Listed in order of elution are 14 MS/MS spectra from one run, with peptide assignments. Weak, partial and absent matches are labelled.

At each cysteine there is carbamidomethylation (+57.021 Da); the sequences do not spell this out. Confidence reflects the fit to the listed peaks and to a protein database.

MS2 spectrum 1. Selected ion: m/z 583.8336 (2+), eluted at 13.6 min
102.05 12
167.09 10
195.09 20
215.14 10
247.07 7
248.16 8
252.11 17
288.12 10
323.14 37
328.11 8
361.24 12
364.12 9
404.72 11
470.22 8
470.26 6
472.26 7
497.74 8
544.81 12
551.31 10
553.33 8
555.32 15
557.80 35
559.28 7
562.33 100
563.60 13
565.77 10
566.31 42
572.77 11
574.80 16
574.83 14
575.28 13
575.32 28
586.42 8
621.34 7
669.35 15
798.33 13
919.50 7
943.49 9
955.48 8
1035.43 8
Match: GHGAK[+43.0058]VAAALTK
Chance of being right: 55%
Alternative assignments: GHGAKVAAALTK[+43.0058], 25%
The site of the modification is ambiguous.
Peak annotations for the leading candidate: 167.09 is a2; 195.09 is b2; 248.16 is y2; 252.11 is b3; 323.14 is b4; 361.24 is y3; 555.32 is y11^2+; 574.83 is precursor-18^2+; 575.32 is precursor-17^2+; 919.50 is b10

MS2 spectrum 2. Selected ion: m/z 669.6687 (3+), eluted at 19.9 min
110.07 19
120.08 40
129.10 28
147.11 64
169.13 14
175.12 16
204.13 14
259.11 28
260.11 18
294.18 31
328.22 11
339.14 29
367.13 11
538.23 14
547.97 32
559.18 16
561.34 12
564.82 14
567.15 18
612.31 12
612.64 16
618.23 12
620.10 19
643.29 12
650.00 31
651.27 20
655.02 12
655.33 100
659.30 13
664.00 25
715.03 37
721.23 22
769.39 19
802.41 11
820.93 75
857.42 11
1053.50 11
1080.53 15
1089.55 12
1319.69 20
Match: [+43.0058]-EGHPVTSEPSRPEPAVFK
Chance of being right: 30%
Peak annotations: 110.07 is immonium H; 120.08 is immonium F; 129.10 is y1-18; 147.11 is y1; 294.18 is y2; 339.14 is a3; 367.13 is b3; 561.34 is y5; 612.31 is y17^3+; 664.00 is precursor-17^3+; 820.93 is y15^2+; 857.42 is b16^2+

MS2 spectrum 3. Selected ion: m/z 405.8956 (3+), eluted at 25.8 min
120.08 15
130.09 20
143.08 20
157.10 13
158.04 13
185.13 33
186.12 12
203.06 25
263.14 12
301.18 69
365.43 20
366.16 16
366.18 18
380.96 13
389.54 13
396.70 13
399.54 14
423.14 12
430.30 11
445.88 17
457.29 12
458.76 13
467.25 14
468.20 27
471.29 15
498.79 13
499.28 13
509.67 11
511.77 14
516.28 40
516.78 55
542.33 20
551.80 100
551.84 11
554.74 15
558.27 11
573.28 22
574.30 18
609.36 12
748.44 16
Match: LADYVHSLGLK
Chance of being right: 70%
Peak annotations: 130.09 is y1-17; 185.13 is b2; 430.30 is y4; 458.76 is y8^2+; 516.28 is y9^2+; 551.80 is y10^2+

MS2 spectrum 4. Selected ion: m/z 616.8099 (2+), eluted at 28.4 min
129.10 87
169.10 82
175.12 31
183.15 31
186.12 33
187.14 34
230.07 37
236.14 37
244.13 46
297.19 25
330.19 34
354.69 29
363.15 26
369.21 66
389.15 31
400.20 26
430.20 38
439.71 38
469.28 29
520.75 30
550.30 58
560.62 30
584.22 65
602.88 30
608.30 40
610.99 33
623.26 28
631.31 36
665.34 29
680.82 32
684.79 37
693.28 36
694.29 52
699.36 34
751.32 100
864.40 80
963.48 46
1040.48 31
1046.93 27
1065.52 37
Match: PATVLGAMEMGR
Chance of being right: 99%
Peak annotations: 169.10 is b2; 175.12 is y1; 369.21 is b4; 389.15 is internal GAME; 608.30 is precursor-17^2+; 623.26 is y5; 694.29 is y6; 751.32 is y7; 864.40 is y8; 963.48 is y9; 1040.48 is b11-18

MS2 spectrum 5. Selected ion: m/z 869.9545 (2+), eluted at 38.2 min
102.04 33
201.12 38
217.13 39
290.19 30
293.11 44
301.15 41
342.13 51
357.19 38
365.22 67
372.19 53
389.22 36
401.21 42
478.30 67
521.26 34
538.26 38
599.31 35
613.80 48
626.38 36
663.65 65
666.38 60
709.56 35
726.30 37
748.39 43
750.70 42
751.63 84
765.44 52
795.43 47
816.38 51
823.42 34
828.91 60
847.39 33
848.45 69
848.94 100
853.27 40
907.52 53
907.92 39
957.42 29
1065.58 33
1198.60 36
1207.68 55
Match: MLSAEEK[+43.0058]AAVTSLFAK
Chance of being right: 40%
Peak annotations: 201.12 is y2-17; 217.13 is a2; 365.22 is y3; 478.30 is y4; 666.38 is y6; 765.44 is y7; 795.43 is y15-18^2+; 907.52 is y9; 957.42 is b9-17

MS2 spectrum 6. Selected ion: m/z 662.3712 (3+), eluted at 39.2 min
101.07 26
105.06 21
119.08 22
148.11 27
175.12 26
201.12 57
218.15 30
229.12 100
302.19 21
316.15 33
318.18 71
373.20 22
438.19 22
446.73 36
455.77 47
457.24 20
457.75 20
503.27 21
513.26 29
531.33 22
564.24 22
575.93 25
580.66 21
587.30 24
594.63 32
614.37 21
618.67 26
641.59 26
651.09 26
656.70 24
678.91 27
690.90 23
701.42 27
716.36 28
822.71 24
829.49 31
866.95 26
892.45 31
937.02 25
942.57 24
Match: IDSLSAQLSQLQKQLAAK[+43.0058]
Chance of being right: 20%
Alternative assignments: IDSLSAQLSQLQK[+43.0058]QLAAK, 20%
The site of the modification is ambiguous.
Peak annotations for the leading candidate: 101.07 is immonium Q; 201.12 is a2; 229.12 is b2; 316.15 is b3; 457.24 is internal QLSQ; 587.30 is b6; 656.70 is precursor-17^3+; 690.90 is y12-18^2+; 701.42 is y6; 829.49 is y7; 942.57 is y8

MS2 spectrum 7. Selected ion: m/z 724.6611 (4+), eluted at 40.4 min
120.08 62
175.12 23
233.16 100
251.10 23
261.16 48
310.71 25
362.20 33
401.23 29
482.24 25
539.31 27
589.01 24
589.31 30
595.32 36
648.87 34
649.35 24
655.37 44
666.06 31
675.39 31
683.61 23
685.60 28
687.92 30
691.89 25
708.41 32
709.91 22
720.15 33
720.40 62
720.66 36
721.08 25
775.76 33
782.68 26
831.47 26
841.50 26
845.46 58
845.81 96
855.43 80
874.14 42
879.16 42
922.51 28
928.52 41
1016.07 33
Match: no confident match

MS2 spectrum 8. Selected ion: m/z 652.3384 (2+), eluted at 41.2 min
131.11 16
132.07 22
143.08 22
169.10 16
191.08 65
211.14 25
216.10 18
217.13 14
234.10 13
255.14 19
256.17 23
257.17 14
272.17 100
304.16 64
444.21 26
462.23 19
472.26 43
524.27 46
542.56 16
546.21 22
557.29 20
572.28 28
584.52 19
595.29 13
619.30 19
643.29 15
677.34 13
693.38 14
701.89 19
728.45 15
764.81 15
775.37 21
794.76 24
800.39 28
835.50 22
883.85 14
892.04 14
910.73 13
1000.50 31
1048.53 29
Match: [+43.0058]-FLSLDLQGDPR
Chance of being right: 90%
Peak annotations: 191.08 is b1; 255.14 is y2-17; 272.17 is y2; 304.16 is b2; 444.21 is y4; 557.29 is y10^2+; 572.28 is y5; 619.30 is b5; 800.39 is y7; 1000.50 is y9

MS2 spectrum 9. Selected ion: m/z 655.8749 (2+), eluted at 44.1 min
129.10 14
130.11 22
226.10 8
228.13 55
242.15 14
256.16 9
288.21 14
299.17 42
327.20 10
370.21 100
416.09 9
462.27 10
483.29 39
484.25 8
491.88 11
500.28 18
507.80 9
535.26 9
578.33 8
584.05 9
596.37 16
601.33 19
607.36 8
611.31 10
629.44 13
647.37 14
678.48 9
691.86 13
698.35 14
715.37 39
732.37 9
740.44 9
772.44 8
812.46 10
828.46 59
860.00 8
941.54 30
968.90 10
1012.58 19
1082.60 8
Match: [+43.0058]-IAAAILNTPDLR
Chance of being right: 90%
Peak annotations: 129.10 is a1; 228.13 is b2; 256.16 is internal AAI; 299.17 is b3; 327.20 is internal AAAI; 370.21 is b4; 462.27 is y8-18^2+; 483.29 is b5; 500.28 is y4; 596.37 is b6; 601.33 is y5; 698.35 is y6-17; 715.37 is y6; 828.46 is y7; 941.54 is y8; 1012.58 is y9

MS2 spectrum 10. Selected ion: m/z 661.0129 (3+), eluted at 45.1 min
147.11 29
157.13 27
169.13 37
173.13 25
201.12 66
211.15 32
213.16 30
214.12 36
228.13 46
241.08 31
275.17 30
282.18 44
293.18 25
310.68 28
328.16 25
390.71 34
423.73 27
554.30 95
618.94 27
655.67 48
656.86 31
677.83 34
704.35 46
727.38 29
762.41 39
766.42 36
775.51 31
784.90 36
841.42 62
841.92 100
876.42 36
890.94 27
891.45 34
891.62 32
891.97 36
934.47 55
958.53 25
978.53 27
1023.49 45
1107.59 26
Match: none found

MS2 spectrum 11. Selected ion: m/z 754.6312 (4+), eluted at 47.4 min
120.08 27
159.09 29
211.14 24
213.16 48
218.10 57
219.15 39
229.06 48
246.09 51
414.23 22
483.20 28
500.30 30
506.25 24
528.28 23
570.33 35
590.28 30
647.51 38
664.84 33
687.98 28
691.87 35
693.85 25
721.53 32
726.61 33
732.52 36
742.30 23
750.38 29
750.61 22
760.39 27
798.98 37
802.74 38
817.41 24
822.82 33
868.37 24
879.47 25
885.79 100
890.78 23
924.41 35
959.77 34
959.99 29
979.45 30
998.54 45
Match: not identified

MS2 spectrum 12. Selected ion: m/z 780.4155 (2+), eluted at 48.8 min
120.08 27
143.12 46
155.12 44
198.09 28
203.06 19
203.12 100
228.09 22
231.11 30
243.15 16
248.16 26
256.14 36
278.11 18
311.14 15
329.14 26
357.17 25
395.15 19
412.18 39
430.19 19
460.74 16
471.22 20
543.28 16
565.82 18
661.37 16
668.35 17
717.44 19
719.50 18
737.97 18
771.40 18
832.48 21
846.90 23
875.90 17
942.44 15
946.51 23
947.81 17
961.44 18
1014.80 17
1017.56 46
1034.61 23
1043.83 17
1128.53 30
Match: [+43.0058]-GVETIANDVVSLATK
Chance of being right: 85%
Peak annotations: 248.16 is y2; 311.14 is b3-18; 329.14 is b3; 412.18 is b4-18; 430.19 is b4; 543.28 is b5; 565.82 is y11^2+; 717.44 is y7; 771.40 is precursor-18^2+; 832.48 is y8; 942.44 is b9; 946.51 is y9; 1017.56 is y10; 1128.53 is b11

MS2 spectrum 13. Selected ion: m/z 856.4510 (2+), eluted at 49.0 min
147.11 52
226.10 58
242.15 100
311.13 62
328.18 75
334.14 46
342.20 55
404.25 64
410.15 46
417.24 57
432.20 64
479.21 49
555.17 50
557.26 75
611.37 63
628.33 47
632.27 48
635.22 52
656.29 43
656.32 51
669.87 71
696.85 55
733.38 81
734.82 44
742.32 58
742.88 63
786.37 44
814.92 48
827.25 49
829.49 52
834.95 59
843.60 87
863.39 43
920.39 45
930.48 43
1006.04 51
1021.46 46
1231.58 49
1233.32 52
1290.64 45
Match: no reliable match

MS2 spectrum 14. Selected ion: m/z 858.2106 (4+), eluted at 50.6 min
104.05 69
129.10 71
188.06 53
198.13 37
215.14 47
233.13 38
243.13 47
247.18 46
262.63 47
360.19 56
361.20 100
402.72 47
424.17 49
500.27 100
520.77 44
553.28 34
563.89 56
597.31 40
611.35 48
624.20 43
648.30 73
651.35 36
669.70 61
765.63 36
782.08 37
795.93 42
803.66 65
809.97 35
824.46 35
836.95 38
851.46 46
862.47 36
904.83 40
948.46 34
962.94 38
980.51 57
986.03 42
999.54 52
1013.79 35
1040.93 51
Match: EIYPYVIQELRPTLNELGISTPEELGLDKV picked at isotope +1
Chance of being right: 55%
Peak annotations: 215.14 is a2; 243.13 is b2; 360.19 is internal PYV; 361.20 is y3; 500.27 is y9^2+; 648.30 is b5-18; 999.54 is y9

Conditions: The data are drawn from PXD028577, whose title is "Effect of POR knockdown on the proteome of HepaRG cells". The sample analysed here came from Homo sapiens. Digestion of the proteins employed trypsin. Acquisition instrument: 6550 iFunnel Q-TOF LC/MS.